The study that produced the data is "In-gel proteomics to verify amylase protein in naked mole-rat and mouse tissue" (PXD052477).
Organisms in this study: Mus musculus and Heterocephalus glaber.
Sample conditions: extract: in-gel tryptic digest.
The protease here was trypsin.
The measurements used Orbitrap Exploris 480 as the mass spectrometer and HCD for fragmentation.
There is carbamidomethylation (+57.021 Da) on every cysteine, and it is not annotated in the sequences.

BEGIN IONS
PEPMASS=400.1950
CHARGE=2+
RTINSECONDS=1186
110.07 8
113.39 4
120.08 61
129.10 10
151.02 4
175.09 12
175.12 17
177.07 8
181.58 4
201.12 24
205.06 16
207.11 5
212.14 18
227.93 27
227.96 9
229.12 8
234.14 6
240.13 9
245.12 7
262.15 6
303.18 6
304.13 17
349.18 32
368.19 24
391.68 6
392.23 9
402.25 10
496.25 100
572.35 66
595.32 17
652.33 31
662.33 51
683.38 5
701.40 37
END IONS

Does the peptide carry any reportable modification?
Yes, it bears oxidation on M1.

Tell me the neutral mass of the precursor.
The m/z less the proton mass (1.00728), all multiplied by 2, is 798.375 Da.

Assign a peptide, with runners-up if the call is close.
M(ox)GVFSSR
Conf.: 0.90

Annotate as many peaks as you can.
y(1)+ 175.12 | y(2)+ 262.15 | y(3)+ 349.18 | y(4)+ 496.25 | y(5)+ 595.32 | b(2)+ 205.06 | b(3)+ 304.13 | y(2)-NH3+ 245.12 | b(3)-CH4SO+ 240.13 | a(2)+ 177.07 | parent-CH4SO++ 368.19 | parent-NH3++ 391.68 | F immonium 120.08